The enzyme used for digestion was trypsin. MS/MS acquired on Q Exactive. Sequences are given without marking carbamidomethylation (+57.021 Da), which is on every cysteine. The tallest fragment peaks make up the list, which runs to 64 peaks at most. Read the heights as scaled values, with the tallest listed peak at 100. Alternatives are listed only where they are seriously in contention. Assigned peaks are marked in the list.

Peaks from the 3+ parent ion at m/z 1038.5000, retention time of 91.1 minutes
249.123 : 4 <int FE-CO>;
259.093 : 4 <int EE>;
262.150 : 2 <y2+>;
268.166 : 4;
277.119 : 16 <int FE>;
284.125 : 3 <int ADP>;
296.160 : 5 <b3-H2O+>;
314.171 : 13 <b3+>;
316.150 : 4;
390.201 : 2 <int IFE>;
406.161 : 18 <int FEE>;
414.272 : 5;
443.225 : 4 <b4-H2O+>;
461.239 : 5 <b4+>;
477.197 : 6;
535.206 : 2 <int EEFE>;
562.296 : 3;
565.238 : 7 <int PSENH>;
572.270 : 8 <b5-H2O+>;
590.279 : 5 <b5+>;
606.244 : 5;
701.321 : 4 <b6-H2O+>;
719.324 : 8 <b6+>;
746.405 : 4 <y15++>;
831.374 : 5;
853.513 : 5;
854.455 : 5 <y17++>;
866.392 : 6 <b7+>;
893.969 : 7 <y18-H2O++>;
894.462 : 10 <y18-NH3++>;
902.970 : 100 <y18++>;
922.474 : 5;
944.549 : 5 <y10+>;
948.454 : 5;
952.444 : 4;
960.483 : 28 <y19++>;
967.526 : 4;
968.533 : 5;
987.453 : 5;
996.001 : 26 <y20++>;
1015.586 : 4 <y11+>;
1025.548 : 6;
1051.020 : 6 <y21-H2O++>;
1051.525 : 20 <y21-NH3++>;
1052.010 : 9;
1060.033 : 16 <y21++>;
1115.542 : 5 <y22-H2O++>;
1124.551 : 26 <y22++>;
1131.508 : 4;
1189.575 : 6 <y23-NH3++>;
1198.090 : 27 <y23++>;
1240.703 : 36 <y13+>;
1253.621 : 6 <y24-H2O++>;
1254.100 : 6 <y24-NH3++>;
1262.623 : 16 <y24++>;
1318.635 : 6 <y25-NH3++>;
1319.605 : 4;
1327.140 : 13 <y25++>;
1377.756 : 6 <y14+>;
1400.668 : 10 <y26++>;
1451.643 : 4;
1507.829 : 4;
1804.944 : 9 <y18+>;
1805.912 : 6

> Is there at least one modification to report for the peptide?
Negative.

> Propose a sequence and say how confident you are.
{"EAIFEEFEQADPSENHPQAGTGLGLAISR": "99%"}